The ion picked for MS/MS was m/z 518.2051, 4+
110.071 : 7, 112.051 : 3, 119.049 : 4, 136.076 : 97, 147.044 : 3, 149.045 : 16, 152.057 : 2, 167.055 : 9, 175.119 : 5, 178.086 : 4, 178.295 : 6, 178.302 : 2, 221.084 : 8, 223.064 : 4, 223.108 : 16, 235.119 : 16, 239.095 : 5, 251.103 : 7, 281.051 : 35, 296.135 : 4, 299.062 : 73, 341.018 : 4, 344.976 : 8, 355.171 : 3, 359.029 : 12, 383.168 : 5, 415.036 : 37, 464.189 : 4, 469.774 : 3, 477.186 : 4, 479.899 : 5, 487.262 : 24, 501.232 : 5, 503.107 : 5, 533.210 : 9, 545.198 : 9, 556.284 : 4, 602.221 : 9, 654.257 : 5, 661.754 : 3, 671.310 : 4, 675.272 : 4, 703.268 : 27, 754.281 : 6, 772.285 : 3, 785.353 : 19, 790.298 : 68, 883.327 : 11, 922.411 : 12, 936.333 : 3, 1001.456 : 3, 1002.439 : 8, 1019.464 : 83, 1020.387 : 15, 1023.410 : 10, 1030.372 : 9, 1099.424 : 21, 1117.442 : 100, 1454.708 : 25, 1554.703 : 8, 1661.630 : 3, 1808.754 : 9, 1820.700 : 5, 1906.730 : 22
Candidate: YSTGHEYDPHNDS[+79.9663]PTNR
Certainty: strong, 95%
Modified residues: phosphorylation on S13 | Formula: C83H117N26O35P | Calculated monoisotopic mass: 2068.7912 Da | Backbone bonds with an ion: 10 of 16 | Protein match: Tight junction protein ZO-1-like (A0A913X555) | Position in protein: 1084-1100 | Observed mass: 2068.791 Da | Order taken from the database: T3-G4, H5-E6, Y7-D8, N11-D12, P14-N16
Ions assigned: imm(H) (110.071), imm(Y) (136.076), y1 (175.119), a2 (223.108), int(PH) (235.119), b2 (251.103), int(TGH) (296.135), int(STGH) (383.168), int(DPHN) (464.189), b8^2+ (477.186), y4 (487.262), int(HEYD) (545.198), y5-H3PO4 (556.284), y5 (654.257), y6-H3PO4 (671.310), b6 (675.272), y12-NH3^2+ (754.281), y7-H3PO4 (785.353), y7 (883.327), y8-H3PO4 (922.411), y9-H3PO4 (1019.464), y8 (1020.387), y9-H2O (1099.424), y9 (1117.442), y13 (1661.630), y16-H3PO4 (1808.754), y16 (1906.730)

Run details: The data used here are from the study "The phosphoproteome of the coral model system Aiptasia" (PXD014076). The sample analysed here came from Exaiptasia diaphana. Sample conditions: material: whole anemones; extract: TiO2 phosphopeptide enrichment after high pH fractionation. Proteins were subjected to digestion with trypsin. Fragment m/z values are singly charged equivalents where a charge could be assigned, and as recorded otherwise.